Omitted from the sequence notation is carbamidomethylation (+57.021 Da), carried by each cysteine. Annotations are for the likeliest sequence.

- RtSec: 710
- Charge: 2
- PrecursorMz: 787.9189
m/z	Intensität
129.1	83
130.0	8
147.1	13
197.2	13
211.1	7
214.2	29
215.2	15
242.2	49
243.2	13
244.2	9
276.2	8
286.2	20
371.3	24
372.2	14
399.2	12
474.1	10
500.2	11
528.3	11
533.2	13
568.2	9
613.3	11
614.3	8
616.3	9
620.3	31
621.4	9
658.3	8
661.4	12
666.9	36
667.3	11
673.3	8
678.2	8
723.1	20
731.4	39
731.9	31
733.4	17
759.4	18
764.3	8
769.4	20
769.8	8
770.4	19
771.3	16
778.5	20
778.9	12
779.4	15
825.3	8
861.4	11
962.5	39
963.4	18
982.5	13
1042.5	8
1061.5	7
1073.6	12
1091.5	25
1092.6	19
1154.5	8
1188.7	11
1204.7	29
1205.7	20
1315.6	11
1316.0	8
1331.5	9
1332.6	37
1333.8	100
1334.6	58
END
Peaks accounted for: 147.1 y(1) +K, 276.2 y(2) +E, 533.2 y(4) +EQ, 620.3 y(5) +S, 733.4 y(6) +I, 861.4 y(7) +Q, 962.5 y(8) +T, 1091.5 y(9) +E, 1204.7 y(10) +L, 1333.8 y(11) +E, 667.3 y(11) 2+, 731.4 y(12) 2+ +K, 242.2 b(2) +IK, 371.3 b(3) +E, 613.3 b(5) +LE, 1042.5 b(9), 129.1 y(1)-H2O, 1073.6 y(9)-H2O, 1154.5 b(10)-NH3, 214.2 a(2), 778.9 parent-H2O 2+, 621.4 y(5) iso1, 963.4 y(8) iso1, 1092.6 y(9) iso1, 1205.7 y(10) iso1, 1334.6 y(11) iso1
Assignment: IKELETQISEQEK
Estimated probability: 99%
Elemental formula: C67H115N17O26 | Calculated monoisotopic mass: 1573.8199 Da | Share of listed intensity explained: 57% | Bonds covered: 11 of 12 | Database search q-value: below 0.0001 | Taxon: Nitrosopumilus maritimus | Measured neutral mass: 1573.823 Da | Order not fixed by the main ion series: E10-Q11

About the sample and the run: Organism of origin: Nitrosopumilus maritimus SCM1. Peptides were produced with trypsin as the protease. Recorded on Orbitrap Fusion. The fragment scans are low resolution (about ±0.5 m/z).